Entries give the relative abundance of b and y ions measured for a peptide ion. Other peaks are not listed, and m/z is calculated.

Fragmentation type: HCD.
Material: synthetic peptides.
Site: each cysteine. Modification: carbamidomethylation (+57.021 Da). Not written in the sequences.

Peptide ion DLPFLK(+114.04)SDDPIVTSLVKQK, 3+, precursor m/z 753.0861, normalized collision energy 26
    (229.118,19%) b(2)
    (326.171,12%) b(3)
    (402.253,6%) y(7)^2
    (403.266,6%) y(3)
    (451.787,12%) y(8)^2
    (473.239,12%) b(4)
    (502.335,6%) y(4)
    (556.856,31%) y(10)^2
    (586.324,12%) b(5)
    (671.882,6%) y(12)^2
    (702.451,12%) y(6)
    (715.398,56%) y(13)^2
    (803.499,37%) y(7)
    (828.461,6%) b(6)
    (836.467,56%) y(14)^2
    (893.009,37%) y(15)^2
    (902.567,31%) y(8)
    (966.544,25%) y(16)^2
    (1015.070,100%) y(17)^2
    (1112.704,6%) y(10)

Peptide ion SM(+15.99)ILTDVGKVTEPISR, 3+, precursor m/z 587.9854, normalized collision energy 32
    (175.119,8%) y(1)
    (235.075,100%) b(2)
    (236.648,3%) y(4)^2
    (262.151,4%) y(2)
    (348.159,36%) b(3)
    (375.235,1%) y(3)
    (461.243,4%) b(4)
    (465.274,7%) y(8)^2
    (472.288,49%) y(4)
    (493.785,14%) y(9)^2
    (543.319,28%) y(10)^2
    (562.291,1%) b(5)
    (600.833,18%) y(11)^2
    (601.330,26%) y(5)
    (651.357,69%) y(12)^2
    (677.317,2%) b(6)
    (694.361,2%) b(13)^2
    (702.378,67%) y(6)
    (707.899,86%) y(13)^2
    (764.441,99%) y(14)^2
    (776.386,1%) b(7)
    (801.446,51%) y(7)
    (833.407,1%) b(8)
    (929.541,9%) y(8)
    (986.563,34%) y(9)
    (1085.631,6%) y(10)
    (1200.658,5%) y(11)
    (1301.706,5%) y(12)

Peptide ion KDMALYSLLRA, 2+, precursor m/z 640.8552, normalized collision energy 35
    (244.129,49%) b(2)
    (246.156,10%) y(2)
    (359.240,10%) y(3)
    (375.170,23%) b(3)
    (446.207,18%) b(4)
    (472.324,12%) y(4)
    (559.356,47%) y(5)
    (596.331,6%) b(10)^2
    (722.420,100%) y(6)
    (809.386,2%) b(7)
    (835.504,79%) y(7)
    (906.541,63%) y(8)
    (922.470,2%) b(8)
    (1035.554,1%) b(9)
    (1037.581,61%) y(9)
    (1152.608,74%) y(10)

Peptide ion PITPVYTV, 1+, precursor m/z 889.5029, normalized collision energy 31
    (211.144,45%) b(2)
    (219.134,15%) y(2)
    (312.192,90%) b(3)
    (382.197,40%) y(3)
    (409.245,10%) b(4)
    (481.266,2%) y(4)
    (508.313,33%) b(5)
    (578.318,100%) y(5)
    (671.376,21%) b(6)
    (679.366,23%) y(6)
    (772.424,6%) b(7)

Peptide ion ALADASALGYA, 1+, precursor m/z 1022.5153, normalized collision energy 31
    (185.128,51%) b(2)
    (253.118,17%) y(2)
    (256.166,38%) b(3)
    (310.140,14%) y(3)
    (371.193,83%) b(4)
    (442.230,43%) b(5)
    (529.262,100%) b(6)
    (600.299,76%) b(7)
    (713.383,17%) b(8)

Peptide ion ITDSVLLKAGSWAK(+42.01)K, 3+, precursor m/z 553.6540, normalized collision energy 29
    (147.113,11%) y(1)
    (215.139,21%) b(2)
    (317.218,8%) y(2)
    (330.166,2%) b(3)
    (388.255,6%) y(3)
    (459.264,10%) y(8)^2
    (515.806,7%) y(9)^2
    (572.348,22%) y(10)^2
    (621.882,10%) y(11)^2
    (629.350,2%) b(6)
    (661.367,3%) y(5)
    (665.398,26%) y(12)^2
    (718.388,14%) y(6)
    (722.912,79%) y(13)^2
    (773.435,100%) y(14)^2
    (789.425,30%) y(7)
    (917.520,23%) y(8)
    (1030.604,10%) y(9)
    (1143.688,6%) y(10)

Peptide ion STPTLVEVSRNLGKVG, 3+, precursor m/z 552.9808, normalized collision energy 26
    (189.087,26%) b(2)
    (294.179,3%) y(6)^2
    (465.280,8%) y(9)^2
    (529.801,8%) y(10)^2
    (579.336,16%) y(11)^2
    (635.878,21%) y(12)^2
    (686.401,16%) y(13)^2
    (734.928,100%) y(14)^2

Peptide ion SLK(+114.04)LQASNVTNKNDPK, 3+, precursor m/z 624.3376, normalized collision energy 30
    (147.113,6%) y(1)
    (201.123,8%) b(2)
    (244.166,100%) y(2)
    (443.261,28%) b(3)
    (458.248,1%) y(8)^2
    (473.235,3%) y(4)
    (478.762,1%) b(8)^2
    (556.345,8%) b(4)
    (558.786,3%) y(10)^2
    (594.304,8%) y(11)^2
    (601.330,2%) y(5)
    (658.334,12%) y(12)^2
    (684.404,3%) b(5)
    (714.876,38%) y(13)^2
    (715.373,27%) y(6)
    (755.441,2%) b(6)
    (814.424,16%) b(14)^2
    (816.421,11%) y(7)
    (835.945,23%) y(14)^2
    (842.473,2%) b(7)
    (915.489,3%) y(8)
    (956.516,3%) b(8)
    (1029.532,2%) y(9)
    (1116.564,2%) y(10)
    (1187.601,4%) y(11)

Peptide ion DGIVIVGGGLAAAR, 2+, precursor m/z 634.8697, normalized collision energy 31
    (173.056,1%) b(2)
    (175.119,7%) y(1)
    (246.156,2%) y(2)
    (286.140,82%) b(3)
    (317.193,3%) y(3)
    (385.208,65%) b(4)
    (388.230,5%) y(4)
    (498.292,20%) b(5)
    (501.314,2%) y(5)
    (558.336,6%) y(6)
    (597.361,3%) b(6)
    (615.357,21%) y(7)
    (654.382,1%) b(7)
    (672.379,100%) y(8)
    (771.447,85%) y(9)
    (884.531,51%) y(10)
    (983.600,18%) y(11)

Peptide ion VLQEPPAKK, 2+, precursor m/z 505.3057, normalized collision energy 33
    (147.113,26%) y(1)
    (213.160,20%) b(2)
    (275.208,7%) y(2)
    (341.218,10%) b(3)
    (443.298,13%) y(4)
    (455.771,9%) y(8)^2
    (540.350,100%) y(5)
    (669.393,22%) y(6)
    (797.452,30%) y(7)
    (910.536,10%) y(8)

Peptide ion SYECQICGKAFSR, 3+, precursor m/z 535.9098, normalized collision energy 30
    (175.119,5%) y(1)
    (251.103,28%) b(2)
    (262.151,4%) y(2)
    (333.190,4%) y(6)^2
    (380.145,4%) b(3)
    (409.219,6%) y(3)
    (413.205,19%) y(7)^2
    (469.747,13%) y(8)^2
    (480.257,16%) y(4)
    (533.777,15%) y(9)^2
    (608.352,3%) y(5)
    (613.792,66%) y(10)^2
    (665.373,17%) y(6)
    (678.313,100%) y(11)^2
    (759.845,5%) y(12)^2
    (825.404,28%) y(7)
    (938.488,13%) y(8)
    (1066.546,5%) y(9)

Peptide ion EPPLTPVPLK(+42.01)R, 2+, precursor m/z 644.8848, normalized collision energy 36
    (175.119,6%) y(1)
    (227.103,4%) b(2)
    (324.155,2%) b(3)
    (345.224,1%) y(2)
    (426.769,1%) y(7)^2
    (555.361,25%) y(4)
    (580.364,7%) y(10)^2
    (654.430,3%) y(5)
    (751.482,100%) y(6)
    (852.530,18%) y(7)
    (965.614,6%) y(8)
    (1062.667,30%) y(9)

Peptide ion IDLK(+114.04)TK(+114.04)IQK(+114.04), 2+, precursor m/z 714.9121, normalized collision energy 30
    (229.118,25%) b(2)
    (261.156,100%) y(1)
    (342.202,7%) b(3)
    (389.214,42%) y(2)
    (502.298,30%) y(3)
    (544.315,18%) y(6)^2
    (584.340,21%) b(4)
    (600.857,29%) y(7)^2
    (685.388,11%) b(5)
    (744.436,21%) y(4)
    (845.484,55%) y(5)
    (927.526,20%) b(6)
    (1040.610,21%) b(7)
    (1087.622,22%) y(6)
    (1168.668,19%) b(8)
    (1200.706,6%) y(7)
    (1315.733,5%) y(8)